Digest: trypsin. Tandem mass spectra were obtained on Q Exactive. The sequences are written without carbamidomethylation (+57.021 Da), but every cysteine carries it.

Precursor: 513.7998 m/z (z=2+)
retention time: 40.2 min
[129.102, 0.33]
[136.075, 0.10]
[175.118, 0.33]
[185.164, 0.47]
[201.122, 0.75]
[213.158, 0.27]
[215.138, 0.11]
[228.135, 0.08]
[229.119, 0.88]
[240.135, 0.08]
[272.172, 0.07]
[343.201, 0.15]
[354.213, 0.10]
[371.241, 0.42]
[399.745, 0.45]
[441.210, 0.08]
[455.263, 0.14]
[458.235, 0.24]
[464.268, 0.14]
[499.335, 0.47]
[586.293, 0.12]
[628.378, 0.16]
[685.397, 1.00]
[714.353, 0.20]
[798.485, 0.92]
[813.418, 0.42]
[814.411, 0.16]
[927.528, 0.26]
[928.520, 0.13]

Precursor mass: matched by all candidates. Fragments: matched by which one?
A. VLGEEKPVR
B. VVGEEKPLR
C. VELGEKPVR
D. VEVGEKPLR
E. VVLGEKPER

C, i.e. VELGEKPVR.

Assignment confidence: near certain
Explained peaks: [(685.40, "y6"), (798.49, "y7"), (229.12, "b2"), (201.12, "a2"), (499.34, "y4"), (399.75, "y7²⁺"), (371.24, "y3"), (175.12, "y1"), (927.53, "y8"), (628.38, "y5"), (343.20, "y6²⁺"), (464.27, "y8²⁺"), (455.26, "y8-H2O²⁺"), (354.21, "y3-NH3")]